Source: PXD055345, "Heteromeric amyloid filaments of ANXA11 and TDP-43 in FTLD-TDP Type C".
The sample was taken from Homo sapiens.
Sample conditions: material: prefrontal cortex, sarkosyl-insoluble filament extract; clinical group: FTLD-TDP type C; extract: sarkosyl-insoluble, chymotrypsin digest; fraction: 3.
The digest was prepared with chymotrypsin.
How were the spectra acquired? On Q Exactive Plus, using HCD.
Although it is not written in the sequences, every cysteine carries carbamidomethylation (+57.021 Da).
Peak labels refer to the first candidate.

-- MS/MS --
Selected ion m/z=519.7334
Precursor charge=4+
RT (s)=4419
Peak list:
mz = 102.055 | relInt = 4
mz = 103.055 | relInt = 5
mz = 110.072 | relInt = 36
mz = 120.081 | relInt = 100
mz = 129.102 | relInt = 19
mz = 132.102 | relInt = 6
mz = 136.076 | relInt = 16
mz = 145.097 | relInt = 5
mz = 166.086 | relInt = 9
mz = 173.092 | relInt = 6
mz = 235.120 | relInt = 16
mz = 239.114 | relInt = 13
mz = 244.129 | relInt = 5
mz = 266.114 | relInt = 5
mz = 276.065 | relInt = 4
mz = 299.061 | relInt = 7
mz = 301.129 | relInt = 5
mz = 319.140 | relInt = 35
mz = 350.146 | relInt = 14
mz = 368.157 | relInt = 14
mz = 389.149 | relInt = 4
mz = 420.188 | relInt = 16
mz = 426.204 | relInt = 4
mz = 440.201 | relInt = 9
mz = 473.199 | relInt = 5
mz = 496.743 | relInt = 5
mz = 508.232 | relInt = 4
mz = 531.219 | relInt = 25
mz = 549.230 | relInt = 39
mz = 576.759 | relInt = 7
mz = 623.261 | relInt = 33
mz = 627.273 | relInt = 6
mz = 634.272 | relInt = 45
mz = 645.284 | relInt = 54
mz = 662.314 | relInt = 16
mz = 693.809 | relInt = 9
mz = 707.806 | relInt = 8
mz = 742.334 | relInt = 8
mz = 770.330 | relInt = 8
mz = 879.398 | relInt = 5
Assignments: 319.140 y2+, 420.188 y3+, 549.230 y4+, 662.314 y5+, 173.092 b2+, 645.284 b6+, 742.334 b7+, 879.398 b8+, 440.201 b8++, 496.743 b9++, 576.759 b10++, 634.272 b11++, 707.806 b12++, 301.129 y2-H2O+, 531.219 y4-H2O+, 266.114 y4-H2O++, 627.273 b6-H2O+, 145.097 a2+, 235.120 int PH, 239.114 int TH, 244.129 int DK, 276.065 int CD, 350.146 int DPH, 368.157 int ETH, 389.149 int LCD, 473.199 int DKND, 508.232 int PHLC, 623.261 int PHLCD, 770.330 int PHLCDF, 102.055 imm E, 110.072 imm H, 120.081 imm F, 136.076 imm Y
Sequences that fit:
1. ATDKNDPHLCDFIETHY 99%
Modified residues: only the fixed ones
Elemental formula: C90H130N24O31S
Error: -0.5 ppm
Bond coverage: 11 of 16
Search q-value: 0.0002
Protein's organism: Homo sapiens
Residues whose order the peaks leave open: A1-T2, D3-D6, H16-Y17